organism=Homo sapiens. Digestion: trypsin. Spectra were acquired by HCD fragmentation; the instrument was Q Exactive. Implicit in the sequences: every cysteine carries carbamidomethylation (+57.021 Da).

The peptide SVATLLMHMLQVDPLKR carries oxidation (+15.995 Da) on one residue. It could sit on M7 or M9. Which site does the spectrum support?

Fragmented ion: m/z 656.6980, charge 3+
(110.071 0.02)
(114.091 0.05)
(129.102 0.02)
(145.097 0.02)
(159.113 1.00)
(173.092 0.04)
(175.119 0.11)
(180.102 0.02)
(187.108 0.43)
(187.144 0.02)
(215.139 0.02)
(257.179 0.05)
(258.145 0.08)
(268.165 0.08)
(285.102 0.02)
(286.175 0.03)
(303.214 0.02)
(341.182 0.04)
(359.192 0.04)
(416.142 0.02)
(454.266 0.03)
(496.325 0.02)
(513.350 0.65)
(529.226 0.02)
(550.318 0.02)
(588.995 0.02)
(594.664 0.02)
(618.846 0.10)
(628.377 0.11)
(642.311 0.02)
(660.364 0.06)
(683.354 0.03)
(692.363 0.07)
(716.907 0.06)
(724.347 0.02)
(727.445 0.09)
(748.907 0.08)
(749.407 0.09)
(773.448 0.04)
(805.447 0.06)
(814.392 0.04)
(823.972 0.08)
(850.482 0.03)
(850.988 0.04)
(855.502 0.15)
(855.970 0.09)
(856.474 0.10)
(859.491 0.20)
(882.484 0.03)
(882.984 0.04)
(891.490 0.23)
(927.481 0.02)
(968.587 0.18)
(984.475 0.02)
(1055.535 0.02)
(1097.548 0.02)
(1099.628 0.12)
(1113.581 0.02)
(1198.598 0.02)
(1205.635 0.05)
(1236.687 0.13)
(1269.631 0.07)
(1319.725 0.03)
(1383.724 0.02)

What is seen for y(10)^2+ at 618.846, y(9) at 1099.628 and y(10) at 1236.687 fits M7 and does not fit M9. The modified residue is M7: SVATLLM[+15.9949]HMLQVDPLKR.

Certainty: very high
Fragment ions: 110.07: imm H, 145.10: internal AT-CO, 159.11: a(2), 173.09: internal AT, 175.12: y(1), 187.11: b(2), 187.14: internal TL-CO, 215.14: internal TL, 257.18: y(4)^2+, 258.15: b(3), 268.17: internal ATL-H2O, 285.10: internal M[+15.9949]H, 286.18: internal ATL, 303.21: y(2), 341.18: b(4)-H2O, 359.19: b(4), 416.14: internal M[+15.9949]HM, 454.27: b(5)-H2O, 496.33: y(4)-NH3, 513.35: y(4), 529.23: internal LM[+15.9949]HM, 550.32: y(9)^2+, 594.66: y(15)^3+, 618.85: y(10)^2+, 628.38: y(5), 660.36: y(11)-CH4SO^2+, 683.35: y(11)-H2O^2+, 692.36: y(11)^2+, 716.91: y(12)-CH4SO^2+, 727.45: y(6), 748.91: y(12)^2+, 749.41: y(12)^2+ iso1, 773.45: y(13)-CH4SO^2+, 805.45: y(13)^2+, 823.97: y(14)-CH4SO^2+, 855.50: y(7), 855.97: y(14)^2+, 856.47: y(14)^2+ iso1, 859.49: y(15)-CH4SO^2+, 882.48: y(15)-H2O^2+, 882.98: y(15)-NH3^2+, 891.49: y(15)^2+, 968.59: y(8), 1099.63: y(9), 1113.58: b(10), 1236.69: y(10), 1319.73: y(11)-CH4SO, 1383.72: y(11)